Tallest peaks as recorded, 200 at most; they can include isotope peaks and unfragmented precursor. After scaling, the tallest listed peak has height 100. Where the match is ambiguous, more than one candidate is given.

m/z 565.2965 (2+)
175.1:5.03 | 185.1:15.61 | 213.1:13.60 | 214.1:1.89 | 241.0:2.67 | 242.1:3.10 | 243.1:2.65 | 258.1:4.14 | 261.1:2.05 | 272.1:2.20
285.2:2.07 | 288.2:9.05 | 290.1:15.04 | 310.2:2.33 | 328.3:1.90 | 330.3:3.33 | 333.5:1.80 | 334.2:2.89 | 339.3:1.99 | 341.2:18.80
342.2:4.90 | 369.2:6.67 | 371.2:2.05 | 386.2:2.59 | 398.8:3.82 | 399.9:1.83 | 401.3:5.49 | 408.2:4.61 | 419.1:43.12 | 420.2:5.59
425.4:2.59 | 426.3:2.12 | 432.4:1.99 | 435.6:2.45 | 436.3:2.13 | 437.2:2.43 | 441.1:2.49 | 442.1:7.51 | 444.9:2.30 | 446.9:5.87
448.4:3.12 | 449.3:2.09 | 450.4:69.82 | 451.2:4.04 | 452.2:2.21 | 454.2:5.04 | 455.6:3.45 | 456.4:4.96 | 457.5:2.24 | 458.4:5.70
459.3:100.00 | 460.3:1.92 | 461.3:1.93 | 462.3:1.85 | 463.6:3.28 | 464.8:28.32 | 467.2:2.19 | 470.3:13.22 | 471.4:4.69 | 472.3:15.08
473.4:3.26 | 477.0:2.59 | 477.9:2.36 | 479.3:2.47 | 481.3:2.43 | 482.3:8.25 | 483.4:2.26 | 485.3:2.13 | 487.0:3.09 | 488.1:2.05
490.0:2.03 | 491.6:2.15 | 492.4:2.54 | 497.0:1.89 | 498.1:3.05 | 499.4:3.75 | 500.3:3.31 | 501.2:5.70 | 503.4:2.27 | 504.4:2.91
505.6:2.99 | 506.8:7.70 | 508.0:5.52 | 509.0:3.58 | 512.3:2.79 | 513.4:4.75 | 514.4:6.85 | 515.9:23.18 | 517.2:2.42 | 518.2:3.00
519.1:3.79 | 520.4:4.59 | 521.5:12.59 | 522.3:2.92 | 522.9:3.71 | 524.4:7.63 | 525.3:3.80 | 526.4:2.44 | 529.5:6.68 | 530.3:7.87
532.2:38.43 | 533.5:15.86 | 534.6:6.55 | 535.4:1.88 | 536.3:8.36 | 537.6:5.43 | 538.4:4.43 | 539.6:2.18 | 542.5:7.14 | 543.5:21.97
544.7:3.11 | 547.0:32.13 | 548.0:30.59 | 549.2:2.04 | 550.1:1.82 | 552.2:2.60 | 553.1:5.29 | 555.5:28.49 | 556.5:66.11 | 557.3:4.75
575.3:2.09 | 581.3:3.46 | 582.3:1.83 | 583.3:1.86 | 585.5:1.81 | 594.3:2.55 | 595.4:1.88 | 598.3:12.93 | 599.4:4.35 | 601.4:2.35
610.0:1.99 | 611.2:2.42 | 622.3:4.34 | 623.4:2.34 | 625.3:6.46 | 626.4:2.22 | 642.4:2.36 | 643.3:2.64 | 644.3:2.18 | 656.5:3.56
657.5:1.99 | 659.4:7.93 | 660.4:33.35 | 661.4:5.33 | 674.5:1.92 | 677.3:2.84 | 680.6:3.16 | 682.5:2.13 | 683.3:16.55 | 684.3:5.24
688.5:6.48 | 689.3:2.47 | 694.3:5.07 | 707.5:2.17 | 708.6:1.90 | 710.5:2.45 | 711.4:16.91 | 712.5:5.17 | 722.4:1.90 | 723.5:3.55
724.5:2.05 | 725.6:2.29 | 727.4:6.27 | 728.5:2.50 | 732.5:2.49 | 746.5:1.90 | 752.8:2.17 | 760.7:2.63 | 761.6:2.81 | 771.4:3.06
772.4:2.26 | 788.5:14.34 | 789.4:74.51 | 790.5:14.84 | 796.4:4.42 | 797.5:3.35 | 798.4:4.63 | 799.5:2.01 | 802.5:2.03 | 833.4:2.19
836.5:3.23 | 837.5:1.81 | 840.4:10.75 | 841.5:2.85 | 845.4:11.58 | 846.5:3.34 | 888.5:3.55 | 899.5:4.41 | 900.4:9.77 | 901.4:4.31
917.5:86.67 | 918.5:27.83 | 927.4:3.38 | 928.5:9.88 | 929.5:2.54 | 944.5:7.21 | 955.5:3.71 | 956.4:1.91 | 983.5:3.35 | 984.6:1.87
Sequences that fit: {"VIQEQIEDR": "secure, 99%"}
PTMs: none
Calculated mass: 1128.5775 Da
Matched intensity: 50%
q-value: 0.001
Precursor neutral mass: 1128.578 Da
Marked peaks:
459.3 → y7++
917.5 → y7
789.4 → y6
450.4 → y7-H2O++
556.5 → prec-H2O++
419.1 → y3
532.2 → y4
660.4 → y5
918.5 → y7 isotope
515.9 → y8++
341.2 → b3
711.4 → b6
185.1 → a2
290.1 → y2
790.5 → y6 isotope
213.1 → b2
470.3 → b4
598.3 → b5
840.4 → b7
900.4 → y7-NH3
420.2 → y3 isotope
661.4 → y5 isotope
712.5 → b6 isotope
694.3 → b6-NH3
175.1 → y1
471.4 → b4 isotope
599.4 → b5 isotope
901.4 → y7-NH3 isotope
955.5 → b8
581.3 → b5-NH3
771.4 → y6-H2O
841.5 → b7 isotope
956.4 → b8 isotope

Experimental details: The proteins were cleaved with trypsin. Instrument: LTQ Orbitrap Velos; fragmentation: CID. Expect fragment mass errors of up to 0.5 m/z.